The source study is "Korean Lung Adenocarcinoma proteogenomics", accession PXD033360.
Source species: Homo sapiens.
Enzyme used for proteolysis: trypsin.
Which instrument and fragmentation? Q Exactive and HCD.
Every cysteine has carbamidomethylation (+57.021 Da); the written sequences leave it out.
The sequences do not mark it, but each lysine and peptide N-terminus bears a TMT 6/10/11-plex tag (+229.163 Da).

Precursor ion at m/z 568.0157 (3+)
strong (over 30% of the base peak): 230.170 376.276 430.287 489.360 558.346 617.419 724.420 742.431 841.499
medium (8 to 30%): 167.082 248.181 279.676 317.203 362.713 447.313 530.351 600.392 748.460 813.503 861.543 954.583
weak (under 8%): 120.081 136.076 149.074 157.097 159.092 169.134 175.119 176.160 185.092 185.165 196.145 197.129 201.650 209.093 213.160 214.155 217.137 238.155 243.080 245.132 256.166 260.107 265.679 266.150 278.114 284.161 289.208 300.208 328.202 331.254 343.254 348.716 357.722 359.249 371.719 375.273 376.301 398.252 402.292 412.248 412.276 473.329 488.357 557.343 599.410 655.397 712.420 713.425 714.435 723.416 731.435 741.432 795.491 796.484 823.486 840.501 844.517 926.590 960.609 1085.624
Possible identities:
* SLQPSVLMQLK	almost certain, 99%
Mods: only the fixed ones; Formula: C71[13C]8H138N16[15N]2O20S; Mass error: -0.7 ppm; Matched intensity: 80%; Source protein: COMM domain-containing protein 5 (COMMD5, Q9GZQ3)
Labelled peaks: internal-PS-CO 157.097, internal-PS-H2O 167.082, internal-PS 185.092, internal-VL-CO 185.165, internal-VL 213.160, internal-LM-CO 217.137, intact tag 230.170, internal-LM 245.132, internal-MQ 260.107, internal-PSV-H2O 266.150, internal-PSV 284.161, a1 289.208, b1 317.203, y1-NH3 359.249, y1 376.276, a2 402.292, b2-H2O 412.276, b2 430.287, y2 489.360, a3 530.351, b3 558.346, y3-H2O 599.410, y3-NH3 600.392, y3 617.419, b4 655.397, a5 714.435, b5-H2O 724.420, y4-NH3 731.435, b5 742.431, y4 748.460, a6 813.503, b6-H2O 823.486, b6 841.499, y5-NH3 844.517, y5 861.543, a7 926.590, b7 954.583, y6 960.609, b8 1085.624